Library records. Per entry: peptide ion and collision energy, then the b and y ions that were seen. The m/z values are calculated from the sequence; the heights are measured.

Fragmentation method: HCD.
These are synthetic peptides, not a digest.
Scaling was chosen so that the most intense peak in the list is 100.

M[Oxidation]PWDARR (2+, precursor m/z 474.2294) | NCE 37
175.119,100% = y1
400.712,64% = y6(2+)
402.257,16% = y3
517.284,12% = y4
352.185,11% = y5(2+)
703.363,10% = y5
259.146,4% = y4(2+)

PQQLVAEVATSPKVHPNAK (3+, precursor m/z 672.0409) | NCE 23
895.002,100% = y17(2+)
226.119,43% = b2
830.973,33% = y16(2+)
774.431,33% = y15(2+)
675.375,30% = b13(2+)
724.896,24% = y14(2+)
724.909,24% = b14(2+)
354.177,13% = b3
793.438,13% = b15(2+)
467.261,12% = b4
959.031,11% = y18(2+)
429.246,11% = y4
890.521,7% = y8
766.409,6% = b7
566.330,6% = b5
689.378,3% = y13(2+)
218.150,2% = y2
147.113,2% = y1

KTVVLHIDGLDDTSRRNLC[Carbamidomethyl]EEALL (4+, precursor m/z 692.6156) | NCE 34
988.971,100% = y17(2+)
931.457,92% = y16(2+)
1045.513,73% = y18(2+)
731.378,69% = y12(2+)
132.102,64% = y1
743.031,42% = y19(3+)
1114.042,36% = y19(2+)
541.371,34% = b5
788.891,32% = y13(2+)
678.430,29% = b6
339.719,26% = b6(2+)
245.186,22% = y2
1170.584,22% = y20(2+)
880.453,17% = y23(3+)
1220.118,13% = y21(2+)
780.725,12% = y20(3+)
841.759,12% = b22(3+)
846.404,11% = y14(2+)
428.287,10% = b4
230.150,10% = b2
818.080,10% = b21(3+)
879.454,10% = b23(3+)
846.771,9% = y22(3+)
329.218,8% = b3
847.423,8% = y7
813.748,6% = y21(3+)
453.774,5% = b8(2+)